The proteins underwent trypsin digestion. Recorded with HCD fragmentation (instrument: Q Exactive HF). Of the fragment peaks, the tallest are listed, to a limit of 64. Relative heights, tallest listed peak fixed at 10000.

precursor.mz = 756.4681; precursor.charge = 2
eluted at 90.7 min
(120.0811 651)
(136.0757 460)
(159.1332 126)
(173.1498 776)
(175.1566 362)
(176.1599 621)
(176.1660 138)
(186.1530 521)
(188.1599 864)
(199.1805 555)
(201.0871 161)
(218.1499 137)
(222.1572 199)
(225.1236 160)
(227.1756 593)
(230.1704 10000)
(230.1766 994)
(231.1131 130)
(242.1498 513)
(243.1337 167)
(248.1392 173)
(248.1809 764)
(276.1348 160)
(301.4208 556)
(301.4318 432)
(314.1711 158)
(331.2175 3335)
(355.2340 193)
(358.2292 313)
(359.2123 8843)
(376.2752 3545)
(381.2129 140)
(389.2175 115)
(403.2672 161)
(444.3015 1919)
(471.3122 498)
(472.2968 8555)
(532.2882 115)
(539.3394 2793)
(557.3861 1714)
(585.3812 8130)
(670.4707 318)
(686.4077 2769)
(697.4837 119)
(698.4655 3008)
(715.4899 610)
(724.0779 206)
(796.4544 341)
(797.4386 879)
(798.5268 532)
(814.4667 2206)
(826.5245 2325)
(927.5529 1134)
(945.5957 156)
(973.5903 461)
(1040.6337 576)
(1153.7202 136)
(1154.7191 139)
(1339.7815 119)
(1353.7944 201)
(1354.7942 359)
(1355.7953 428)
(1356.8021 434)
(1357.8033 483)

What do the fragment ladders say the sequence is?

Given a precursor m/z of 756.4681 and a charge of 2+, the neutral mass equals 1510.922 Da.

y ladder from the C-terminus, baseline water + proton = 19.018:
y1 376.2752: +357.2574 = K(+229.16)
y2 539.3394: +163.0642 = Y
y3 686.4077: +147.0683 = F
y4 814.4667: +128.0590 = Q
y5 927.5529: +113.0862 = L/I
y6 1040.6337: +113.0808 = L/I
y7 1153.7202: +113.0865 = L/I
Going from the last y ion to the whole peptide (MH+): 358.21 = E with the terminal +229.16

From the N-terminus, the b series, with one proton (1.007) as its origin:
b1 359.2123: +358.2050 = E with the terminal +229.16
b2 472.2968: +113.0845 = L/I
b3 585.3812: +113.0844 = L/I
b4 698.4655: +113.0843 = L/I
b5 826.5245: +128.0590 = Q
b6 973.5903: +147.0658 = F
Going from the last b ion to the whole peptide (MH+ minus water): 520.33 = possibly K(+229.16) + Y (order not shown)

Record: peptide [TMT6plex]-ELLIQFYK[TMT6plex], matched; mass 1510.916 Da, calculated. Note that the steps do not separate L from I.

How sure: 99%
Marked peaks: 120.0811 is imm F, 136.0757 is imm Y, 199.1805 is int. LL-CO, 227.1756 is int. LL, 230.1704 is intact tag, 242.1498 is int. IQ, 248.1392 is int. QF-CO, 276.1348 is int. QF, 331.2175 is a1, 355.2340 is int. LIQ, 359.2123 is b1, 376.2752 is y1, 389.2175 is int. IQF, 444.3015 is a2, 472.2968 is b2, 539.3394 is y2, 557.3861 is a3, 585.3812 is b3, 670.4707 is a4, 686.4077 is y3, 698.4655 is b4, 796.4544 is y4-H2O, 797.4386 is y4-NH3, 798.5268 is a5, 814.4667 is y4, 826.5245 is b5, 927.5529 is y5, 945.5957 is a6, 973.5903 is b6, 1040.6337 is y6, 1153.7202 is y7, 1154.7191 is y7 M+1